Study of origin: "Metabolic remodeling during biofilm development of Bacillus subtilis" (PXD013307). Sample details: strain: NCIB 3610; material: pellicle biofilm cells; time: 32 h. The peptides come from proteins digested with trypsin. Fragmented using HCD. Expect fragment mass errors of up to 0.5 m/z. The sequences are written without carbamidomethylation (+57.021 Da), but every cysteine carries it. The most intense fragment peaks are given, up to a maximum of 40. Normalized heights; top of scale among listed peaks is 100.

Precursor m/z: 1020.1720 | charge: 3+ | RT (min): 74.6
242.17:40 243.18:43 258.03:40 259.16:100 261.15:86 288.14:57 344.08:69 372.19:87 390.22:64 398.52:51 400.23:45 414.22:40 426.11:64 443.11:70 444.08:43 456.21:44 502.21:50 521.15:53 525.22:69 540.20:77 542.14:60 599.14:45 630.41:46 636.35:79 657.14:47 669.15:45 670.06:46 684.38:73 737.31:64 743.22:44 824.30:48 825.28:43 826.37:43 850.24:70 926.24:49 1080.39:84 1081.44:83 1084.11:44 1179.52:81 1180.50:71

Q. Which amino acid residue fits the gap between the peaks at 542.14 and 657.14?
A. Observed difference: 115.00. Matching residue: aspartate (D). Residue mass: 115.03.

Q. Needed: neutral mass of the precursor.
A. Mass (neutral) 3057.494 Da, computed as (m/z − 1.00728) × 3.

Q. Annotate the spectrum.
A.
- 243.18: y2-H2O
- 259.16: b3
- 261.15: y2
- 372.19: b4
- 390.22: y3
- 443.11: b5
- 521.15: y4
- 542.14: b6
- 636.35: y5
- 657.14: b7
- 684.38: b13 2+
- 737.31: y6
- 850.24: y7
- 1080.39: y9
- 1179.52: y10
- 1180.50: y10 isotope

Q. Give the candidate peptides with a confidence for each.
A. SGNIAVDPDKLEQLANDVVTELTDMENK, firm

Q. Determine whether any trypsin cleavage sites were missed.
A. 1, after K10.

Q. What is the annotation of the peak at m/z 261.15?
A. The ion at m/z 261.15 is y2, corresponding to the last 2 residues (NK), charge 1+.

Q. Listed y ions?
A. y2, y3, y4, y5, y6, y7, y9 and y10.